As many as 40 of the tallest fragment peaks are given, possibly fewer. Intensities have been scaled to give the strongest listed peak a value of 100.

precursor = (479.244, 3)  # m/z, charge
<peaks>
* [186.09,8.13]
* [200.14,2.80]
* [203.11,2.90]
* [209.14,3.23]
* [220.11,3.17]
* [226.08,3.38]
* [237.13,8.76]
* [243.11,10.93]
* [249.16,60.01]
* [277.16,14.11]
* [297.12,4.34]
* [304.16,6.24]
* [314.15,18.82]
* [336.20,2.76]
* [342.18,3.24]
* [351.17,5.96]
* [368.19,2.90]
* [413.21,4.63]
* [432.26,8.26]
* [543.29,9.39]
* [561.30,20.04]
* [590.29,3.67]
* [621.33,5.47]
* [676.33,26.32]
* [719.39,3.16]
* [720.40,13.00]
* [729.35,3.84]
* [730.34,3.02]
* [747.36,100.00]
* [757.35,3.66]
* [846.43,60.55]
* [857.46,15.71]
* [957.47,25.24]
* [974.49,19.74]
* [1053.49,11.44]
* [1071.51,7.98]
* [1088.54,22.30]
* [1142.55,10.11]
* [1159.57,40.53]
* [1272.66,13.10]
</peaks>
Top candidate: YLANQVADEKER
Posterior probability: 99%
Chemical formula: C61H98N18O22
Matched intensity: 84%
Cleavages seen: 10 of 11
Source protein: Elongation factor 1-gamma 2 (TEF4, P36008)
Residues: 68-79
Specificity: one end was not made by the enzyme
Order not shown by the fragments: E11-R12
Assigned peaks: 747.36 = y6; 846.43 = y7; 249.16 = a2; 1159.57 = y10; 676.33 = y5; 957.47 = y8-NH3; 1088.54 = y9; 561.30 = y4; 974.49 = y8; 314.15 = internal-ANQ; 277.16 = b2; 1272.66 = y11; 243.11 = internal-NQ; 1142.55 = y10-NH3; 543.29 = y4-H2O; 432.26 = y3; 186.09 = internal-AN; 1071.51 = y9-NH3; 304.16 = y2; 413.21 = internal-ANQV; 729.35 = y6-H2O; 590.29 = b5; 342.18 = internal-NQV; 730.34 = y6-NH3

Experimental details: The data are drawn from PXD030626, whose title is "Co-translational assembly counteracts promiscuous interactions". Material from Saccharomyces cerevisiae was analysed. Recorded for this sample: material: affinity pull-down eluate. Digestion enzyme: trypsin. MS/MS acquired on Orbitrap Fusion Lumos. Note that fragments of known charge are reported as if singly charged.